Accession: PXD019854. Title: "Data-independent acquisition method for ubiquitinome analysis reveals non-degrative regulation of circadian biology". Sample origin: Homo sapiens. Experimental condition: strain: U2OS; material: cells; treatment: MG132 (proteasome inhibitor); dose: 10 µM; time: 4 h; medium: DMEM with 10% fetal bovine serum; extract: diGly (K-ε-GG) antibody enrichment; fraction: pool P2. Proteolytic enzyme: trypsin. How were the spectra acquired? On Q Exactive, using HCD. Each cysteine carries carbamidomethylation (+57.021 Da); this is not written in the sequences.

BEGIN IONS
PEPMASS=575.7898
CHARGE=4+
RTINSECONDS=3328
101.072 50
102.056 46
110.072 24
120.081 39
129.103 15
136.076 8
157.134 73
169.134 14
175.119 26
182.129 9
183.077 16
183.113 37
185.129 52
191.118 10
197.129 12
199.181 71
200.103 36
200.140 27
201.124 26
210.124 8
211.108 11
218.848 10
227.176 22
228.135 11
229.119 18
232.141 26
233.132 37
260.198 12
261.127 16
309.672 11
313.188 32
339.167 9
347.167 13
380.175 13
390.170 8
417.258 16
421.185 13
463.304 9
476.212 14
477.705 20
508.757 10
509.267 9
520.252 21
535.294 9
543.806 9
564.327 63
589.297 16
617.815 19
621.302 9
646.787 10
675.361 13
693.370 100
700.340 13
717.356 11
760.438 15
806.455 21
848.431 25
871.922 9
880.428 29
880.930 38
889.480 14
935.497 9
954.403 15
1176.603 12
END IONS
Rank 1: LAQVEPGEHVTGM[Oxidation]ELEFK[GG]R - high
Monoisotopic mass: 2299.1267 Da
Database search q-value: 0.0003
Protein match: Receptor-type tyrosine-protein phosphatase S (PTPRS, Q13332)
Neutral mass: 2299.130 Da
Order not shown by the fragments: L1-A2, V4-E5, P6-M13
Matched peaks: 101.072 immonium Q; 102.056 immonium E; 110.072 immonium H; 120.081 immonium F; 157.134 a2; 175.119 y1; 185.129 b2; 313.188 b3; 390.170 int M[Oxidation]EL; 417.258 y2; 421.185 int PGEH; 520.252 int PGEHV; 564.327 y3; 621.302 int PGEHVT; 675.361 y4-H2O; 693.370 y4; 806.455 y5; 848.431 y14-CH4SO++; 871.922 y14-NH3++; 880.428 y14++; 880.930 y14++ 13C; 935.497 y6; 1176.603 y9-CH4SO